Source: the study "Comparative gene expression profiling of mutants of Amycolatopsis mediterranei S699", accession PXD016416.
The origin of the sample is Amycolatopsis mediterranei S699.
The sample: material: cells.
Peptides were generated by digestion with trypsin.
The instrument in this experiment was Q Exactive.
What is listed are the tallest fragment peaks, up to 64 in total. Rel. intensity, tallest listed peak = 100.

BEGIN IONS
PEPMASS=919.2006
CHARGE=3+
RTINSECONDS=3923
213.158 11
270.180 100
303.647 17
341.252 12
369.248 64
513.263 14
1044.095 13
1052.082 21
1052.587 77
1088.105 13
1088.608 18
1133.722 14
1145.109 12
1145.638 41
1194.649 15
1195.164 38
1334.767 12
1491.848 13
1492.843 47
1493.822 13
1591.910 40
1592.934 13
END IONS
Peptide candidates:
  GVLVVNAPTSNIVSAAEHAVALLLAVAR (90%)
Error: +1.6 ppm | Intensity explained: 55% | Bonds covered: 7 of 27 | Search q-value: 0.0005 | Source protein: D-3-phosphoglycerate dehydrogenase (RAM_08605, A0A9R0U723) | Residues: 91-118 | Species: Amycolatopsis mediterranei | Measured neutral mass: 2754.580 Da | Order not fixed by the main ion series: G1-L3, V5-A7, P8-N11, I12-V13, S14-A16, H18-R28
Interpreted peaks: y11 = 1133.722, y15 = 1491.848, y21^2 = 1052.082, b3 = 270.180, b4 = 369.248, b11 = 1052.587, b16 = 1493.822, a4 = 341.252, int VL = 213.158, int PTSNI = 513.263